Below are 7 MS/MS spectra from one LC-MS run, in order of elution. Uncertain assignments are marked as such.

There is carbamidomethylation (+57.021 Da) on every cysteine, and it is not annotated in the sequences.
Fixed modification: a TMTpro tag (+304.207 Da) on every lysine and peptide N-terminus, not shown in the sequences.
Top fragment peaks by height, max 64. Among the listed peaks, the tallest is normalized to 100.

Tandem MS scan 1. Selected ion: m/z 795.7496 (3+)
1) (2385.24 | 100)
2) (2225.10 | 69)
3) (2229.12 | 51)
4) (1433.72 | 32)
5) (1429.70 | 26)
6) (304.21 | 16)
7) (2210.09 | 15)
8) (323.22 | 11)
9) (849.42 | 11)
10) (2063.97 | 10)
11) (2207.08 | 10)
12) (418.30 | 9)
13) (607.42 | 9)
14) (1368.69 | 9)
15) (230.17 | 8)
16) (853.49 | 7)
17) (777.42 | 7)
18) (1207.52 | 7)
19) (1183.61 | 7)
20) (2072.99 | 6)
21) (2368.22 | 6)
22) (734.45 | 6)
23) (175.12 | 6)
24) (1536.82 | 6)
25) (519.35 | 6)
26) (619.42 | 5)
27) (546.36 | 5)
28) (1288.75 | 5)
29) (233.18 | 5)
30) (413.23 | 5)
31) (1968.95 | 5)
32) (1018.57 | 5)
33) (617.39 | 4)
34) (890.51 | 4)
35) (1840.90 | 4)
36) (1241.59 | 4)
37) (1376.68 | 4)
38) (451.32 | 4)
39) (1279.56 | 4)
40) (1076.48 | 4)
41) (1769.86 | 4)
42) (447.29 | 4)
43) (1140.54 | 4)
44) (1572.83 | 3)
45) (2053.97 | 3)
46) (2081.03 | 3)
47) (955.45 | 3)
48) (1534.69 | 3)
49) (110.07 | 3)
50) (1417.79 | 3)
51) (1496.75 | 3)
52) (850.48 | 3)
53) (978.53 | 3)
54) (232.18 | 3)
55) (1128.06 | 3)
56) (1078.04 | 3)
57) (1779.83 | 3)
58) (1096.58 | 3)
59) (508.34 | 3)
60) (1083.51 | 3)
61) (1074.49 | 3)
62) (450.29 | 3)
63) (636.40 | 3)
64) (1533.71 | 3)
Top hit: KDYETYQPFQNSTR (confidence 90%)
Modified residues: only the fixed ones
Theoretical neutral mass: 2384.2258 Da
Ion assignments:
1) (2385.24 | 100) "prec"
2) (2225.10 | 69) "?"
3) (2229.12 | 51) "?"
4) (1433.72 | 32) "?"
5) (1429.70 | 26) "?"
6) (304.21 | 16) "?"
7) (2210.09 | 15) "?"
8) (323.22 | 11) "?"
9) (849.42 | 11) "y7"
10) (2063.97 | 10) "?"
11) (2207.08 | 10) "?"
12) (418.30 | 9) "?"
13) (607.42 | 9) "?"
14) (1368.69 | 9) "?"
15) (230.17 | 8) "?"
16) (853.49 | 7) "?"
17) (777.42 | 7) "?"
18) (1207.52 | 7) "?"
19) (1183.61 | 7) "?"
20) (2072.99 | 6) "?"
21) (2368.22 | 6) "?"
22) (734.45 | 6) "?"
23) (175.12 | 6) "y1"
24) (1536.82 | 6) "b7"
25) (519.35 | 6) "?"
26) (619.42 | 5) "?"
27) (546.36 | 5) "?"
28) (1288.75 | 5) "?"
29) (233.18 | 5) "?"
30) (413.23 | 5) "?"
31) (1968.95 | 5) "?"
32) (1018.57 | 5) "?"
33) (617.39 | 4) "?"
34) (890.51 | 4) "?"
35) (1840.90 | 4) "?"
36) (1241.59 | 4) "y10"
37) (1376.68 | 4) "?"
38) (451.32 | 4) "?"
39) (1279.56 | 4) "?"
40) (1076.48 | 4) "?"
41) (1769.86 | 4) "?"
42) (447.29 | 4) "?"
43) (1140.54 | 4) "y9"
44) (1572.83 | 3) "?"
45) (2053.97 | 3) "?"
46) (2081.03 | 3) "?"
47) (955.45 | 3) "?"
48) (1534.69 | 3) "?"
49) (110.07 | 3) "?"
50) (1417.79 | 3) "?"
51) (1496.75 | 3) "?"
52) (850.48 | 3) "?"
53) (978.53 | 3) "?"
54) (232.18 | 3) "?"
55) (1128.06 | 3) "?"
56) (1078.04 | 3) "?"
57) (1779.83 | 3) "?"
58) (1096.58 | 3) "?"
59) (508.34 | 3) "?"
60) (1083.51 | 3) "?"
61) (1074.49 | 3) "?"
62) (450.29 | 3) "?"
63) (636.40 | 3) "?"
64) (1533.71 | 3) "y12"

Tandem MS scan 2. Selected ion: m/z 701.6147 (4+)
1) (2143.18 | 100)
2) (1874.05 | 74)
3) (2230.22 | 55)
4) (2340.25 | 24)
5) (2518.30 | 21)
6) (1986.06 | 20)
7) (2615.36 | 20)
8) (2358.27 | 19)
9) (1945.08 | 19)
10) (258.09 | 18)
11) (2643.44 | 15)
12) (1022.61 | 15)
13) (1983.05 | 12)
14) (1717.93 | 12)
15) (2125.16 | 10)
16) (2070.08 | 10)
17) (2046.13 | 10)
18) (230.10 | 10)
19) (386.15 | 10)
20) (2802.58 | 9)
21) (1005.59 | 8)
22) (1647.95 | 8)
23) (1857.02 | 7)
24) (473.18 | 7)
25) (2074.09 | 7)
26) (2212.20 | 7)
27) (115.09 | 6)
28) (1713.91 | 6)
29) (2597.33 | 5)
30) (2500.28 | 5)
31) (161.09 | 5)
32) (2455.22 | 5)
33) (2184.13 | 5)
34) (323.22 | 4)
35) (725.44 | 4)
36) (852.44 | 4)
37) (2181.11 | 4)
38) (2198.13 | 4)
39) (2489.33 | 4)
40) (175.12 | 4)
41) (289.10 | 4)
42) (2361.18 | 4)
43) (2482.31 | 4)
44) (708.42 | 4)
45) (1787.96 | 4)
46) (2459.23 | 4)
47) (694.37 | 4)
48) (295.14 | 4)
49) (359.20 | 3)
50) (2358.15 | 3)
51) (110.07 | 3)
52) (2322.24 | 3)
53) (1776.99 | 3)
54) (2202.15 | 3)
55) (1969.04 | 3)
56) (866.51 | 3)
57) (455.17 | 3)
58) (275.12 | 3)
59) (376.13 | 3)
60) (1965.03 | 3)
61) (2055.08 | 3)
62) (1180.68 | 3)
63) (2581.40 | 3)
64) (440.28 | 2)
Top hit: TSPCQSPTAPEYSAPSLPIRPSR (confidence 60%) or other (confidence 40%)
Ion assignments:
1) (2143.18 | 100) "?"
2) (1874.05 | 74) "?"
3) (2230.22 | 55) "?"
4) (2340.25 | 24) "?"
5) (2518.30 | 21) "?"
6) (1986.06 | 20) "?"
7) (2615.36 | 20) "?"
8) (2358.27 | 19) "?"
9) (1945.08 | 19) "?"
10) (258.09 | 18) "?"
11) (2643.44 | 15) "?"
12) (1022.61 | 15) "y9"
13) (1983.05 | 12) "?"
14) (1717.93 | 12) "?"
15) (2125.16 | 10) "?"
16) (2070.08 | 10) "?"
17) (2046.13 | 10) "?"
18) (230.10 | 10) "?"
19) (386.15 | 10) "?"
20) (2802.58 | 9) "?"
21) (1005.59 | 8) "y9-NH3"
22) (1647.95 | 8) "?"
23) (1857.02 | 7) "?"
24) (473.18 | 7) "?"
25) (2074.09 | 7) "?"
26) (2212.20 | 7) "?"
27) (115.09 | 6) "?"
28) (1713.91 | 6) "?"
29) (2597.33 | 5) "?"
30) (2500.28 | 5) "?"
31) (161.09 | 5) "?"
32) (2455.22 | 5) "?"
33) (2184.13 | 5) "?"
34) (323.22 | 4) "?"
35) (725.44 | 4) "y6"
36) (852.44 | 4) "?"
37) (2181.11 | 4) "?"
38) (2198.13 | 4) "?"
39) (2489.33 | 4) "?"
40) (175.12 | 4) "y1"
41) (289.10 | 4) "?"
42) (2361.18 | 4) "?"
43) (2482.31 | 4) "?"
44) (708.42 | 4) "y6-NH3"
45) (1787.96 | 4) "?"
46) (2459.23 | 4) "?"
47) (694.37 | 4) "?"
48) (295.14 | 4) "?"
49) (359.20 | 3) "y3"
50) (2358.15 | 3) "?"
51) (110.07 | 3) "?"
52) (2322.24 | 3) "?"
53) (1776.99 | 3) "?"
54) (2202.15 | 3) "?"
55) (1969.04 | 3) "?"
56) (866.51 | 3) "?"
57) (455.17 | 3) "?"
58) (275.12 | 3) "?"
59) (376.13 | 3) "?"
60) (1965.03 | 3) "?"
61) (2055.08 | 3) "?"
62) (1180.68 | 3) "y11"
63) (2581.40 | 3) "?"
64) (440.28 | 2) "?"

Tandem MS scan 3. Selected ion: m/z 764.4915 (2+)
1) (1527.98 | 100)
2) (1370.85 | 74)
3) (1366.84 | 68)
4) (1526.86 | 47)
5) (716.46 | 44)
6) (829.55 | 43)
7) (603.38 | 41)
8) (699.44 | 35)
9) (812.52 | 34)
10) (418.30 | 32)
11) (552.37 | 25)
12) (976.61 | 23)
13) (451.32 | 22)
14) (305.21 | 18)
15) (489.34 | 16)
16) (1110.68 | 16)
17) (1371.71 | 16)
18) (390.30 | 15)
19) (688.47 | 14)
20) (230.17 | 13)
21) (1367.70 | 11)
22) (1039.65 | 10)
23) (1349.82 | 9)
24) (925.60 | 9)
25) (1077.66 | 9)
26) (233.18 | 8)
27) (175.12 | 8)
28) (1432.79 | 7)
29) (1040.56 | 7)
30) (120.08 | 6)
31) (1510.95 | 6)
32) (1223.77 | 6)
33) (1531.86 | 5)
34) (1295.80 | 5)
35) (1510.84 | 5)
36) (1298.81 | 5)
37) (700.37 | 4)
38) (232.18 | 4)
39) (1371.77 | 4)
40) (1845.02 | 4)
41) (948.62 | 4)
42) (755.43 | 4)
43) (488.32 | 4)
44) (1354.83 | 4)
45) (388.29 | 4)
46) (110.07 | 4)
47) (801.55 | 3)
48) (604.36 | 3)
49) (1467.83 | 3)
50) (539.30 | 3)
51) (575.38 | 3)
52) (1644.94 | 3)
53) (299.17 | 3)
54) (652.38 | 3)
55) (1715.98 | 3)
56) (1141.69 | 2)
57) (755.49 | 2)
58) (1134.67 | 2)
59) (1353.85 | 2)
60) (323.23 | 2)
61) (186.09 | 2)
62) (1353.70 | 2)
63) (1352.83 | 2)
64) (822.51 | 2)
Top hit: LANILFTK (confidence 99%)
Modified residues: only the fixed ones
Theoretical neutral mass: 1526.9681 Da
Ion assignments:
1) (1527.98 | 100) "prec"
2) (1370.85 | 74) "?"
3) (1366.84 | 68) "?"
4) (1526.86 | 47) "?"
5) (716.46 | 44) "b4"
6) (829.55 | 43) "b5"
7) (603.38 | 41) "b3"
8) (699.44 | 35) "y3"
9) (812.52 | 34) "y4"
10) (418.30 | 32) "b1"
11) (552.37 | 25) "y2"
12) (976.61 | 23) "b6"
13) (451.32 | 22) "y1"
14) (305.21 | 18) "cleaved tag"
15) (489.34 | 16) "b2"
16) (1110.68 | 16) "y7"
17) (1371.71 | 16) "?"
18) (390.30 | 15) "a1"
19) (688.47 | 14) "a4"
20) (230.17 | 13) "?"
21) (1367.70 | 11) "?"
22) (1039.65 | 10) "y6"
23) (1349.82 | 9) "?"
24) (925.60 | 9) "y5"
25) (1077.66 | 9) "b7"
26) (233.18 | 8) "?"
27) (175.12 | 8) "?"
28) (1432.79 | 7) "?"
29) (1040.56 | 7) "?"
30) (120.08 | 6) "Imm-F"
31) (1510.95 | 6) "?"
32) (1223.77 | 6) "?"
33) (1531.86 | 5) "?"
34) (1295.80 | 5) "?"
35) (1510.84 | 5) "?"
36) (1298.81 | 5) "?"
37) (700.37 | 4) "?"
38) (232.18 | 4) "?"
39) (1371.77 | 4) "?"
40) (1845.02 | 4) "?"
41) (948.62 | 4) "a6"
42) (755.43 | 4) "?"
43) (488.32 | 4) "?"
44) (1354.83 | 4) "?"
45) (388.29 | 4) "?"
46) (110.07 | 4) "?"
47) (801.55 | 3) "a5"
48) (604.36 | 3) "?"
49) (1467.83 | 3) "?"
50) (539.30 | 3) "?"
51) (575.38 | 3) "a3"
52) (1644.94 | 3) "?"
53) (299.17 | 3) "ANI internal"
54) (652.38 | 3) "?"
55) (1715.98 | 3) "?"
56) (1141.69 | 2) "?"
57) (755.49 | 2) "prec-H2O 2+"
58) (1134.67 | 2) "?"
59) (1353.85 | 2) "?"
60) (323.23 | 2) "?"
61) (186.09 | 2) "AN internal"
62) (1353.70 | 2) "?"
63) (1352.83 | 2) "?"
64) (822.51 | 2) "?"

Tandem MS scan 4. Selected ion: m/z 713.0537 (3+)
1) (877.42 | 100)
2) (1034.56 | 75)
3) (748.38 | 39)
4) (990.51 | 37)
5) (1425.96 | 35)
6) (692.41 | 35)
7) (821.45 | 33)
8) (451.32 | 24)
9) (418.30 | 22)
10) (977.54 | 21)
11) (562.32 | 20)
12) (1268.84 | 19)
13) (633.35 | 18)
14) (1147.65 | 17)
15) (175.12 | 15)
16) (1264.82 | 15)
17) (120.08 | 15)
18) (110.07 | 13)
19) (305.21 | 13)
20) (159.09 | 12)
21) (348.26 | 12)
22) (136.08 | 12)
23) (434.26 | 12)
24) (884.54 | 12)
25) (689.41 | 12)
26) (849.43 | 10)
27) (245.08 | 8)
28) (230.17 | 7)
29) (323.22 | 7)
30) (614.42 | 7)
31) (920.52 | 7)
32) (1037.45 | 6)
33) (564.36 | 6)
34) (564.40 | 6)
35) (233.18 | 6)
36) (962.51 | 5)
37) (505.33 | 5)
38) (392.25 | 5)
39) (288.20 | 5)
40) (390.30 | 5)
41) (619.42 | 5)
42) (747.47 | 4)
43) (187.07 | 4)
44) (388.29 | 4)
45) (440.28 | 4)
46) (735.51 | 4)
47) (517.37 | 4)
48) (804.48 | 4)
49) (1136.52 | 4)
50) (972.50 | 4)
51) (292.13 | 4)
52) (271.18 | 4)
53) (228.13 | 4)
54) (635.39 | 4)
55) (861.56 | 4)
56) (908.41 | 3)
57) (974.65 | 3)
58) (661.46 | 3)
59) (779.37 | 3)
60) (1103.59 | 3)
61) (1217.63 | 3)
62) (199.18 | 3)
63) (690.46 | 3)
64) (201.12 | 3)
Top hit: EQADELLGGVEGAYILR (confidence 99%)
Modified residues: only the fixed ones
Theoretical neutral mass: 2136.1387 Da
Ion assignments:
1) (877.42 | 100) "b5"
2) (1034.56 | 75) "y10"
3) (748.38 | 39) "b4"
4) (990.51 | 37) "b6"
5) (1425.96 | 35) "?"
6) (692.41 | 35) "y6"
7) (821.45 | 33) "y7"
8) (451.32 | 24) "?"
9) (418.30 | 22) "?"
10) (977.54 | 21) "y9"
11) (562.32 | 20) "b2"
12) (1268.84 | 19) "?"
13) (633.35 | 18) "b3"
14) (1147.65 | 17) "y11"
15) (175.12 | 15) "y1"
16) (1264.82 | 15) "?"
17) (120.08 | 15) "?"
18) (110.07 | 13) "?"
19) (305.21 | 13) "cleaved tag"
20) (159.09 | 12) "?"
21) (348.26 | 12) "?"
22) (136.08 | 12) "Imm-Y"
23) (434.26 | 12) "b1"
24) (884.54 | 12) "?"
25) (689.41 | 12) "?"
26) (849.43 | 10) "a5"
27) (245.08 | 8) "DE internal"
28) (230.17 | 7) "?"
29) (323.22 | 7) "?"
30) (614.42 | 7) "?"
31) (920.52 | 7) "y8"
32) (1037.45 | 6) "?"
33) (564.36 | 6) "y4"
34) (564.40 | 6) "?"
35) (233.18 | 6) "?"
36) (962.51 | 5) "a6"
37) (505.33 | 5) "?"
38) (392.25 | 5) "?"
39) (288.20 | 5) "y2"
40) (390.30 | 5) "?"
41) (619.42 | 5) "?"
42) (747.47 | 4) "?"
43) (187.07 | 4) "AD internal"
44) (388.29 | 4) "?"
45) (440.28 | 4) "?"
46) (735.51 | 4) "?"
47) (517.37 | 4) "?"
48) (804.48 | 4) "?"
49) (1136.52 | 4) "?"
50) (972.50 | 4) "b6-H2O"
51) (292.13 | 4) "GAY internal"
52) (271.18 | 4) "y2-NH3"
53) (228.13 | 4) "LGG internal"
54) (635.39 | 4) "y5"
55) (861.56 | 4) "?"
56) (908.41 | 3) "?"
57) (974.65 | 3) "?"
58) (661.46 | 3) "?"
59) (779.37 | 3) "?"
60) (1103.59 | 3) "b7"
61) (1217.63 | 3) "b9"
62) (199.18 | 3) "?"
63) (690.46 | 3) "?"
64) (201.12 | 3) "?"

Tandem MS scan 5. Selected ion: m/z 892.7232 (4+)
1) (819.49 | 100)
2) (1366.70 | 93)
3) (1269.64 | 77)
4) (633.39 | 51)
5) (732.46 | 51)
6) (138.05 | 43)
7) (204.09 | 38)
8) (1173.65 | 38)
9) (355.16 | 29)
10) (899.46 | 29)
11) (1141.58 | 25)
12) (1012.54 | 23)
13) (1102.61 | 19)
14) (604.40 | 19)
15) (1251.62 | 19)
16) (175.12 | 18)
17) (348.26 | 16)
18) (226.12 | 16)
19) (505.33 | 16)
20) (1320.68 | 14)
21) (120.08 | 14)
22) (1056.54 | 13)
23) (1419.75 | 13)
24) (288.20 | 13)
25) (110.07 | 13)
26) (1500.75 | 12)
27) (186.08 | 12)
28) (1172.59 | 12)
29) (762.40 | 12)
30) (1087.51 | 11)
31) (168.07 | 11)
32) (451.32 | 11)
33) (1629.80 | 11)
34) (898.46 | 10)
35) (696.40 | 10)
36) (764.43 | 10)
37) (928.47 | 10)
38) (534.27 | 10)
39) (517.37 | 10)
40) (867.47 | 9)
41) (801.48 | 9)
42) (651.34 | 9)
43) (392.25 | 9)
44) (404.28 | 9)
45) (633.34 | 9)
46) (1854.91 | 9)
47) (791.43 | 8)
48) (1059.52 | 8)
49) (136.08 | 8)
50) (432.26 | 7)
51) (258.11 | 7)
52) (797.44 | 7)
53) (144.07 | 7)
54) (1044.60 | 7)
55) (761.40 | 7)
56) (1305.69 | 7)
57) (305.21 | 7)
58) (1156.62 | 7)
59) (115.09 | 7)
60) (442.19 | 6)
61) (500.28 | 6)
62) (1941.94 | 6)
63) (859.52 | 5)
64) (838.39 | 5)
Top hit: VISPTGNEAM[+15.9949]VPSVCLLIPPPNTEAIDVASR (confidence 90%)
Modified residues: oxidation on M10
Theoretical neutral mass: 3566.8649 Da
Ion assignments:
1) (819.49 | 100) "?"
2) (1366.70 | 93) "y13"
3) (1269.64 | 77) "y12"
4) (633.39 | 51) "?"
5) (732.46 | 51) "?"
6) (138.05 | 43) "?"
7) (204.09 | 38) "?"
8) (1173.65 | 38) "b9"
9) (355.16 | 29) "?"
10) (899.46 | 29) "?"
11) (1141.58 | 25) "?"
12) (1012.54 | 23) "?"
13) (1102.61 | 19) "b8"
14) (604.40 | 19) "b3"
15) (1251.62 | 19) "?"
16) (175.12 | 18) "y1"
17) (348.26 | 16) "?"
18) (226.12 | 16) "?"
19) (505.33 | 16) "?"
20) (1320.68 | 14) "b10"
21) (120.08 | 14) "?"
22) (1056.54 | 13) "?"
23) (1419.75 | 13) "b11"
24) (288.20 | 13) "?"
25) (110.07 | 13) "?"
26) (1500.75 | 12) "?"
27) (186.08 | 12) "?"
28) (1172.59 | 12) "y11"
29) (762.40 | 12) "?"
30) (1087.51 | 11) "?"
31) (168.07 | 11) "?"
32) (451.32 | 11) "?"
33) (1629.80 | 11) "?"
34) (898.46 | 10) "?"
35) (696.40 | 10) "?"
36) (764.43 | 10) "?"
37) (928.47 | 10) "?"
38) (534.27 | 10) "?"
39) (517.37 | 10) "b2"
40) (867.47 | 9) "?"
41) (801.48 | 9) "?"
42) (651.34 | 9) "?"
43) (392.25 | 9) "?"
44) (404.28 | 9) "b1"
45) (633.34 | 9) "?"
46) (1854.91 | 9) "?"
47) (791.43 | 8) "?"
48) (1059.52 | 8) "?"
49) (136.08 | 8) "?"
50) (432.26 | 7) "y4"
51) (258.11 | 7) "?"
52) (797.44 | 7) "?"
53) (144.07 | 7) "?"
54) (1044.60 | 7) "?"
55) (761.40 | 7) "?"
56) (1305.69 | 7) "?"
57) (305.21 | 7) "cleaved tag"
58) (1156.62 | 7) "b9-NH3"
59) (115.09 | 7) "?"
60) (442.19 | 6) "PNTE internal"
61) (500.28 | 6) "?"
62) (1941.94 | 6) "?"
63) (859.52 | 5) "b6"
64) (838.39 | 5) "?"

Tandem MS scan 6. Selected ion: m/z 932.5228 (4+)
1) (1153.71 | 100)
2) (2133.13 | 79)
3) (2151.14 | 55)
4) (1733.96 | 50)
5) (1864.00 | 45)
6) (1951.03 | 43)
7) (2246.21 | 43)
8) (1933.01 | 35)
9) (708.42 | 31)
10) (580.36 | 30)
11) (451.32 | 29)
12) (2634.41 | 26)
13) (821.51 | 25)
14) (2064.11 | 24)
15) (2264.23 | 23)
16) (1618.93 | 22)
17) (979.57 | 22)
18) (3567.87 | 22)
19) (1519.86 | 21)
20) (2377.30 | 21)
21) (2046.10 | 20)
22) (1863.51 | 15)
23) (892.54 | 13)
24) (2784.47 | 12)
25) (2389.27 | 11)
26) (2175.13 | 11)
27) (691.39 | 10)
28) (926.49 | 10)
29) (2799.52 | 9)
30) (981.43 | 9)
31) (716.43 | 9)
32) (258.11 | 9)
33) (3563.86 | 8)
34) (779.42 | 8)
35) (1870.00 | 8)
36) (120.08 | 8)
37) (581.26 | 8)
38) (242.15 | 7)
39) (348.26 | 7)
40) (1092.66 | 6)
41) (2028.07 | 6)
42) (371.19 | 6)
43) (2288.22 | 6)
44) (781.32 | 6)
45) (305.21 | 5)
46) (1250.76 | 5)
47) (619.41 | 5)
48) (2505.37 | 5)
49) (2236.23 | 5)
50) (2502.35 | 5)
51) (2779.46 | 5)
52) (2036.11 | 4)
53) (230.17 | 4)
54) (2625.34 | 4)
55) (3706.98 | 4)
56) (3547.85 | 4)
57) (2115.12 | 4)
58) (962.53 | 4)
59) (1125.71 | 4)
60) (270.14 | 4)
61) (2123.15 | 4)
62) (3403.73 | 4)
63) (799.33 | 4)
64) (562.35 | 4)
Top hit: LESSKPPGDVDMSLSLLQEISALQEK (confidence 90%)
Modified residues: only the fixed ones
Theoretical neutral mass: 3726.0583 Da
Ion assignments:
1) (1153.71 | 100) "b5"
2) (2133.13 | 79) "?"
3) (2151.14 | 55) "?"
4) (1733.96 | 50) "b11"
5) (1864.00 | 45) "?"
6) (1951.03 | 43) "?"
7) (2246.21 | 43) "?"
8) (1933.01 | 35) "?"
9) (708.42 | 31) "y3"
10) (580.36 | 30) "y2"
11) (451.32 | 29) "y1"
12) (2634.41 | 26) "?"
13) (821.51 | 25) "y4"
14) (2064.11 | 24) "?"
15) (2264.23 | 23) "?"
16) (1618.93 | 22) "b10"
17) (979.57 | 22) "y6"
18) (3567.87 | 22) "?"
19) (1519.86 | 21) "b9"
20) (2377.30 | 21) "?"
21) (2046.10 | 20) "?"
22) (1863.51 | 15) "?"
23) (892.54 | 13) "y5"
24) (2784.47 | 12) "?"
25) (2389.27 | 11) "?"
26) (2175.13 | 11) "?"
27) (691.39 | 10) "y3-NH3"
28) (926.49 | 10) "?"
29) (2799.52 | 9) "?"
30) (981.43 | 9) "?"
31) (716.43 | 9) "?"
32) (258.11 | 9) "?"
33) (3563.86 | 8) "?"
34) (779.42 | 8) "?"
35) (1870.00 | 8) "?"
36) (120.08 | 8) "?"
37) (581.26 | 8) "PPGDVD internal"
38) (242.15 | 7) "?"
39) (348.26 | 7) "?"
40) (1092.66 | 6) "y7"
41) (2028.07 | 6) "?"
42) (371.19 | 6) "LQE internal"
43) (2288.22 | 6) "?"
44) (781.32 | 6) "?"
45) (305.21 | 5) "cleaved tag"
46) (1250.76 | 5) "b6"
47) (619.41 | 5) "?"
48) (2505.37 | 5) "?"
49) (2236.23 | 5) "?"
50) (2502.35 | 5) "?"
51) (2779.46 | 5) "?"
52) (2036.11 | 4) "?"
53) (230.17 | 4) "?"
54) (2625.34 | 4) "?"
55) (3706.98 | 4) "?"
56) (3547.85 | 4) "?"
57) (2115.12 | 4) "?"
58) (962.53 | 4) "?"
59) (1125.71 | 4) "a5"
60) (270.14 | 4) "?"
61) (2123.15 | 4) "?"
62) (3403.73 | 4) "?"
63) (799.33 | 4) "?"
64) (562.35 | 4) "y2-H2O"

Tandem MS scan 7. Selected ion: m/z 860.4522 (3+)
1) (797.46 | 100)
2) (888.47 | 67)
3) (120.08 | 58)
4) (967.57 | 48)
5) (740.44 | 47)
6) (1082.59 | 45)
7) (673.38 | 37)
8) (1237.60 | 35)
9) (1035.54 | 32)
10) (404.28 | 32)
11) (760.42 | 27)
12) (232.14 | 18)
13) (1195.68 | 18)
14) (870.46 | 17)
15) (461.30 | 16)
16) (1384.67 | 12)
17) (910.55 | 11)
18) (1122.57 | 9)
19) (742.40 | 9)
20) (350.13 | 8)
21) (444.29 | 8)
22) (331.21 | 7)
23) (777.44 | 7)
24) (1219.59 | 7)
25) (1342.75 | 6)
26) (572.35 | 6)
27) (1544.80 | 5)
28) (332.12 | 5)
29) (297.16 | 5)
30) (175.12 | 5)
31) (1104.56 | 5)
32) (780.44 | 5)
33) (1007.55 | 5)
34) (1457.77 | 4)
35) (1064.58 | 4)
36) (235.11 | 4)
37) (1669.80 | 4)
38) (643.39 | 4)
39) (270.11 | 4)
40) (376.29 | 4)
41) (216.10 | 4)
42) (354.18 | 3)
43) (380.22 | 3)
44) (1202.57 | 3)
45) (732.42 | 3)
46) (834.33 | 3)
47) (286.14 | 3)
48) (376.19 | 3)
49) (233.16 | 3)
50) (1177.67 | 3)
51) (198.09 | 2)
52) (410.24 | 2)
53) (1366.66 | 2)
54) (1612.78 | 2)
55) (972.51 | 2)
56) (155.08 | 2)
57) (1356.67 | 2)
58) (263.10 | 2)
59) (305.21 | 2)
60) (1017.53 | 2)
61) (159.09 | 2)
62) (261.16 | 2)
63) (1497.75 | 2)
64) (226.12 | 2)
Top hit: VGPDSQFSDFLDGLGPAQLVGR (confidence 99%)
Modified residues: only the fixed ones
Theoretical neutral mass: 2578.3352 Da
Ion assignments:
1) (797.46 | 100) "y8"
2) (888.47 | 67) "b6"
3) (120.08 | 58) "Imm-F"
4) (967.57 | 48) "y10"
5) (740.44 | 47) "y7"
6) (1082.59 | 45) "y11"
7) (673.38 | 37) "b4"
8) (1237.60 | 35) "b9"
9) (1035.54 | 32) "b7"
10) (404.28 | 32) "b1"
11) (760.42 | 27) "b5"
12) (232.14 | 18) "y2"
13) (1195.68 | 18) "y12"
14) (870.46 | 17) "b6-H2O"
15) (461.30 | 16) "b2"
16) (1384.67 | 12) "b10"
17) (910.55 | 11) "y9"
18) (1122.57 | 9) "b8"
19) (742.40 | 9) "b5-H2O"
20) (350.13 | 8) "FSD internal"
21) (444.29 | 8) "y4"
22) (331.21 | 7) "y3"
23) (777.44 | 7) "?"
24) (1219.59 | 7) "b9-H2O"
25) (1342.75 | 6) "y13"
26) (572.35 | 6) "y5"
27) (1544.80 | 5) "y15"
28) (332.12 | 5) "FSD-H2O internal"
29) (297.16 | 5) "PAQ internal"
30) (175.12 | 5) "y1"
31) (1104.56 | 5) "b8-H2O"
32) (780.44 | 5) "y8-NH3"
33) (1007.55 | 5) "a7"
34) (1457.77 | 4) "y14"
35) (1064.58 | 4) "y11-H2O"
36) (235.11 | 4) "FS internal"
37) (1669.80 | 4) "b13"
38) (643.39 | 4) "y6"
39) (270.11 | 4) "GPD internal"
40) (376.29 | 4) "a1"
41) (216.10 | 4) "SQ internal"
42) (354.18 | 3) "GPAQ internal"
43) (380.22 | 3) "?"
44) (1202.57 | 3) "?"
45) (732.42 | 3) "a5"
46) (834.33 | 3) "?"
47) (286.14 | 3) "LDG internal"
48) (376.19 | 3) "DFL internal"
49) (233.16 | 3) "FL-CO internal"
50) (1177.67 | 3) "y12-H2O"
51) (198.09 | 2) "SQ-H2O internal"
52) (410.24 | 2) "PAQL internal"
53) (1366.66 | 2) "b10-H2O"
54) (1612.78 | 2) "b12"
55) (972.51 | 2) "?"
56) (155.08 | 2) "GP internal"
57) (1356.67 | 2) "a10"
58) (263.10 | 2) "DF internal"
59) (305.21 | 2) "cleaved tag"
60) (1017.53 | 2) "b7-H2O"
61) (159.09 | 2) "?"
62) (261.16 | 2) "FL internal"
63) (1497.75 | 2) "b11"
64) (226.12 | 2) "GPA internal"

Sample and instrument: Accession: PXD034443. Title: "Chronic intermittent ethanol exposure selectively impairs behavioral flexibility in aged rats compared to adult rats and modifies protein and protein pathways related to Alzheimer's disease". The analysed material came from Rattus norvegicus. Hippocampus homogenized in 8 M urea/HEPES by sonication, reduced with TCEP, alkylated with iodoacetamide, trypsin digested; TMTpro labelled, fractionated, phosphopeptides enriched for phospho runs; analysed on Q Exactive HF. Sample details: material: hippocampus; time: aged (70 weeks old at start); tmt mix: ethanol gavage and water gavage rats; fraction: 17. Digested with trypsin. Instrument used: Q Exactive HF.